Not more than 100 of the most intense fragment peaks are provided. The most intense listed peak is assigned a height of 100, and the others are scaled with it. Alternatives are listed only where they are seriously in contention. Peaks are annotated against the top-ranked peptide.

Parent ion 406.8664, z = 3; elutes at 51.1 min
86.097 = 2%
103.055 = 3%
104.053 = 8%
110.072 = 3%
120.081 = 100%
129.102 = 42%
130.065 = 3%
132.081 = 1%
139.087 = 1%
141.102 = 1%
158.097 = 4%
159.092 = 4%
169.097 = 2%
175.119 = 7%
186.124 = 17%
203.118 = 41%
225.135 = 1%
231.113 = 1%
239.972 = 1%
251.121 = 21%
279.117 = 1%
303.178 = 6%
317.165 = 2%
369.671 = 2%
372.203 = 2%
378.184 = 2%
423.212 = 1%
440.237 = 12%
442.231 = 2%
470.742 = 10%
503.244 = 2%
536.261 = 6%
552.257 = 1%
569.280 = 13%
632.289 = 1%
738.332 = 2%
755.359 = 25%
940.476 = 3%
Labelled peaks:
175.119	y1+ +R
303.178	y2+ +Q
440.237	y3+ +H
569.280	y4+ +E
755.359	y5+ +W
378.184	y5++
442.231	y6++ +K
940.476	y7+ +G
470.742	y7++
536.261	y8++ +M
279.117	b2+ +FM
423.212	y3-NH3+
552.257	y4-NH3+
738.332	y5-NH3+
369.671	y5-NH3++
251.121	a2+
186.124	internal GK
317.165	internal MGK
372.203	internal GKW
503.244	internal MGKW
104.053	imm. M
110.072	imm. H
120.081	imm. F
159.092	imm. W
First choice: FMGKWEHQR (firm)
Chemical formula: C55H79N17O13S
Cleavages seen: 8 of 8
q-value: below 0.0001
Protein match: Uncharacterized protein (LtaPh_1612200, A0A640KCQ4)
Organism: Leishmania tarentolae
Observed mass: 1217.577 Da

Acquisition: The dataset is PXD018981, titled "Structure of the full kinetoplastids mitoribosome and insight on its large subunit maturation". The study's record names Leishmania tarentolae and Trypanosoma cruzi cruzi. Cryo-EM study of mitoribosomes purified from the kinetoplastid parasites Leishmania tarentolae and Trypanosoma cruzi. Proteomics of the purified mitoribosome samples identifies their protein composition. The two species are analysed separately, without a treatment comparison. The proteins had been digested by trypsin. Measurements were performed with Q Exactive as the instrument.